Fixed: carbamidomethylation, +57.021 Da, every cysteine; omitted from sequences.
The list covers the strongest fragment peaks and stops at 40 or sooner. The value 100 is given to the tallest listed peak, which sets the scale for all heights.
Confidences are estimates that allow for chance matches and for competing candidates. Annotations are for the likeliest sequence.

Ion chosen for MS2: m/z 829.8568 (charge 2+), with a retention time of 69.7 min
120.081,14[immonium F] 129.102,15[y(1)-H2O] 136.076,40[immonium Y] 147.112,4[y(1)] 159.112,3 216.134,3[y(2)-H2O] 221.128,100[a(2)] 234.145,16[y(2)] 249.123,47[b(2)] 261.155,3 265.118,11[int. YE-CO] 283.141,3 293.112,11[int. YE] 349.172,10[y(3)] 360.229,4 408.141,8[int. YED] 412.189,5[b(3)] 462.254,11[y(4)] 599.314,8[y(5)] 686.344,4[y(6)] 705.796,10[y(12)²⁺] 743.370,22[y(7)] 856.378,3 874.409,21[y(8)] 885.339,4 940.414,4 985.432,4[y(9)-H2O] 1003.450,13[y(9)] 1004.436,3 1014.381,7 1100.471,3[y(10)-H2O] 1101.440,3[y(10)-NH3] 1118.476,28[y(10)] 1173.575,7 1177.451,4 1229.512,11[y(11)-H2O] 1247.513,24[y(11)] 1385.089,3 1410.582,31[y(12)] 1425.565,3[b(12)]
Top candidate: TFYEDEMGSHLDSK (99%)
Mods: none; Formula: C71H103N17O27S; Calculated monoisotopic mass: 1657.6930 Da; Error: +3.6 ppm; Explained intensity: 91%; Bond coverage: 12 of 13; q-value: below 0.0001; Protein: A-kinase anchor protein 8-like (Akap8l, Q9R0L7); Taxon: Mus musculus; Measured neutral mass: 1657.699 Da; Order taken from the database: T1-F2

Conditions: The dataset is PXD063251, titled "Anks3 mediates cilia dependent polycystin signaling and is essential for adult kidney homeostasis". Source species: Mus musculus. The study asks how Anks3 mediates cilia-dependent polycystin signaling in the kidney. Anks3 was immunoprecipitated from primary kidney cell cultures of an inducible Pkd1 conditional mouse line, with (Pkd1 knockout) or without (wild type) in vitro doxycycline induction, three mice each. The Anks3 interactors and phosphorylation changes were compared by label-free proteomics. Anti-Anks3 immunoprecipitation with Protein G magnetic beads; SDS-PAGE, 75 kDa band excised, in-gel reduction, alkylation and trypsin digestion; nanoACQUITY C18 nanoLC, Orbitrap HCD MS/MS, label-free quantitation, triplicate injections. Proteolysis: trypsin. Instrument of acquisition: Q Exactive Plus.